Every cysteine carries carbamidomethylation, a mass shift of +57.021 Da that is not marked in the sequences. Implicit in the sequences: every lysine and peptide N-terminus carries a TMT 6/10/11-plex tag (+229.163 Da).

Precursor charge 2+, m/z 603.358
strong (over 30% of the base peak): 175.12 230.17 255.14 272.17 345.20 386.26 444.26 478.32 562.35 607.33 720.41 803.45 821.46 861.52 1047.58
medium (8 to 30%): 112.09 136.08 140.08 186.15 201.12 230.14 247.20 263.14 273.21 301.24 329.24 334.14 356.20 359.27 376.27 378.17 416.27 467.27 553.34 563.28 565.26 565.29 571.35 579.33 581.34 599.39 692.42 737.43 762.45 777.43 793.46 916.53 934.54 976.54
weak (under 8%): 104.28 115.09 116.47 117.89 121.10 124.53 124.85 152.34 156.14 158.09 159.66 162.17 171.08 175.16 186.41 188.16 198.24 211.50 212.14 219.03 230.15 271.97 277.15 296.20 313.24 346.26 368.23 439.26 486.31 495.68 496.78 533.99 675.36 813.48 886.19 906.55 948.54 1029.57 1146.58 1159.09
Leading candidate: DVYLTIPR
Reliability: high, 99%
Molecular formula: C53[13C]4H93N12[15N]O15; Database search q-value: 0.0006
Matched peaks: {"112.09": "R-17 immonium", "136.08": "Y immonium", "158.09": "y1-17", "175.12": "y1", "230.17": "tag ion", "255.14": "y2-17", "263.14": "internal-VY", "272.17": "y2", "277.15": "internal-YL", "345.20": "b1", "368.23": "y3-17", "416.27": "a2", "444.26": "b2", "486.31": "y4", "579.33": "a3", "599.39": "y5", "607.33": "b3", "692.42": "a4", "720.41": "b4", "762.45": "y6", "793.46": "a5", "803.45": "b5-18", "821.46": "b5", "861.52": "y7", "906.55": "a6", "916.53": "b6-18", "934.54": "b6"}

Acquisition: Cleavage enzyme: trypsin. The data come from Orbitrap Fusion Lumos.